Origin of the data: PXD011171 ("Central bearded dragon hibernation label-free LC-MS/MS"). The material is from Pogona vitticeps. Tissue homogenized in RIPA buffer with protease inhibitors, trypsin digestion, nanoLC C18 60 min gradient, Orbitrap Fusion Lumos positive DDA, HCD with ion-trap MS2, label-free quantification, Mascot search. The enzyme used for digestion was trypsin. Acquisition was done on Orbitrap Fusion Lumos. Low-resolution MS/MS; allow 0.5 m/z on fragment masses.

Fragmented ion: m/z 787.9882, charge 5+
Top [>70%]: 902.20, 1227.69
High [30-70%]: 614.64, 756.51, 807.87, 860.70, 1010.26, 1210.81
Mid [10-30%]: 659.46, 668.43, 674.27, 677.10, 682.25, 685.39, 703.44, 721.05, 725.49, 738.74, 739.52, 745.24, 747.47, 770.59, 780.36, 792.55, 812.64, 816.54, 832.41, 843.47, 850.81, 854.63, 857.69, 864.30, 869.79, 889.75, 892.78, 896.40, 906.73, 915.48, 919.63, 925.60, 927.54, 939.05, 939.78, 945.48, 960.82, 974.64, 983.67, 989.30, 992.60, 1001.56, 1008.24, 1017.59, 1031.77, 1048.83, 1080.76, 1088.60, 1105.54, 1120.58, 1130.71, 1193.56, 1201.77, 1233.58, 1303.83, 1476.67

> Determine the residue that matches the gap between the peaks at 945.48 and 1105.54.
They sit 160.06 apart, and that matches cysteine (C) with carbamidomethylation (residue mass 160.03).

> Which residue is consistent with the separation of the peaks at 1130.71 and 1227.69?
The gap equals 96.98 and corresponds to proline (P), which has a residue mass of 97.05.

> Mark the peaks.
902.20  y23³⁺
1227.69  y10
756.51  y6
614.64  y10²⁺
807.87  y21³⁺
1210.81  y21²⁺
1010.26  y17²⁺
1017.59  y8
945.48  b9
816.54  b8
1233.58  b11
685.39  b7-H2O
703.44  b7
1303.83  y22²⁺
927.54  b9-H2O
659.46  y5
1008.24  b18²⁺
1105.54  b10
1130.71  y9

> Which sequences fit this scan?
#1 ISKTESGLEC(+57.02)QPWGSQEPHSHGYIPLNFPEKNLR | 99%

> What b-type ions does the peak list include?
b7, b8, b9, b10, b11 and b18.